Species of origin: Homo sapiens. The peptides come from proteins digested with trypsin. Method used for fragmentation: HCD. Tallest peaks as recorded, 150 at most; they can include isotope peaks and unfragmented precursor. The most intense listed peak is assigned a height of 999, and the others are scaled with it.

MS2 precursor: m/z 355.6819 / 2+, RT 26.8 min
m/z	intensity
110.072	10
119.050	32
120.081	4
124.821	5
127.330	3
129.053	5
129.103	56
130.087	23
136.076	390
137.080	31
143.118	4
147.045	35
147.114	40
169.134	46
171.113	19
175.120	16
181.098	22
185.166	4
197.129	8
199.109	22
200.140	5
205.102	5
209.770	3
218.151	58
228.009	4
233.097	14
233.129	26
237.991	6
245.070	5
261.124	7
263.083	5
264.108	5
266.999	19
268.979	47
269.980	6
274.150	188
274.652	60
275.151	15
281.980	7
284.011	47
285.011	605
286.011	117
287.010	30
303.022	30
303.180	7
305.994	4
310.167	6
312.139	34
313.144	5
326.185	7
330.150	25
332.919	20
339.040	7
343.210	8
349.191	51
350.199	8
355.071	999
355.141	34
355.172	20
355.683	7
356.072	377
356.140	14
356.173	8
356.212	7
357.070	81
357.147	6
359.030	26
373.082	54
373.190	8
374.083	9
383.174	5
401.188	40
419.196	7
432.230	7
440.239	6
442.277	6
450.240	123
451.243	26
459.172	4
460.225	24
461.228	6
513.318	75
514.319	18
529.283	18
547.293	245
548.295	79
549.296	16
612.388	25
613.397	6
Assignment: YPTMAK
Reliability: 99%
Molecular formula: C32H51N7O9S; Precursor mass error: +3.3 ppm; Intensity explained: 36%; Backbone bonds with an ion: 5 of 5; From protein: Cell division cycle protein 20 homolog (CDC20, Q12834); Measured neutral mass: 709.349 Da
Peak annotations:
ion	m/z
y1-H2O	129.103
y1-NH3	130.087
imm Y	136.076
imm Y 13C	137.080
y1	147.114
int. PT-CO	171.113
int. PT-H2O	181.098
int. PT	199.109
y2-H2O	200.140
int. TM-CO	205.102
y2	218.151
int. TM	233.097
a2	233.129
b2	261.124
y5^2+	274.150
y5^2+ 13C	274.652
y5^2+ 13C2	275.151
int. PTM-H2O	312.139
int. PTM-H2O 13C	313.144
int. PTM	330.150
y3	349.191
y3 13C	350.199
p^2+	355.683
int. PTMA	401.188
y4-H2O	432.230
y4	450.240
y4 13C	451.243
y5-H2O	529.283
y5	547.293
y5 13C	548.295
y5 13C2	549.296